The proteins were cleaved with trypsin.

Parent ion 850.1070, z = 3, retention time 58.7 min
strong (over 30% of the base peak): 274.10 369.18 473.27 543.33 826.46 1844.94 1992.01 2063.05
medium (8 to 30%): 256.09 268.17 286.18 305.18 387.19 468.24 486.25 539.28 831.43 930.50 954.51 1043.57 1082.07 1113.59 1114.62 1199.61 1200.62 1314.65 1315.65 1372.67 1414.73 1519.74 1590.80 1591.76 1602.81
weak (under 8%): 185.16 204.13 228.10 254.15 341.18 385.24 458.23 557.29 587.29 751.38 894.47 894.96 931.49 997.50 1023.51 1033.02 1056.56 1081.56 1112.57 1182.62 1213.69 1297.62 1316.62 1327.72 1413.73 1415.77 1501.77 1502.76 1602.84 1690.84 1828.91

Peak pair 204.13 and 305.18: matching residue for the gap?
Taking the difference yields 101.05, in agreement with threonine (T), residue mass 101.05.

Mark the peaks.
- y2, 204.13
- y3, 305.18
- y5, 473.27
- y8, 831.43
- y9, 930.50
- y10, 1043.57
- y11, 1114.62
- y12, 1213.69
- y13, 1327.72
- y16, 1602.84
- y18++, 894.47
- y19, 1844.94
- y20, 1992.01
- y21, 2063.05
- y22++, 1081.56
- b3, 274.10
- b4, 387.19
- b5, 486.25
- b6, 557.29
- y21-NH3++, 1023.51
- b3-H2O, 256.09
- b4-H2O, 369.18
- b5-H2O, 468.24
- b6-H2O, 539.28
- internal-TLVA, 385.24
- internal-VSRD, 458.23

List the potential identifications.
DGTLVAFGGQTSSNVAIVSRDPATGK [99%]

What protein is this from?
6-phosphogluconolactonase (SMACR_07732, A0A8S8ZMK4), residues 336 to 361.

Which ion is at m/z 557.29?
m/z 557.29 is b6: the first 6 residues (DGTLVA), charge 1+.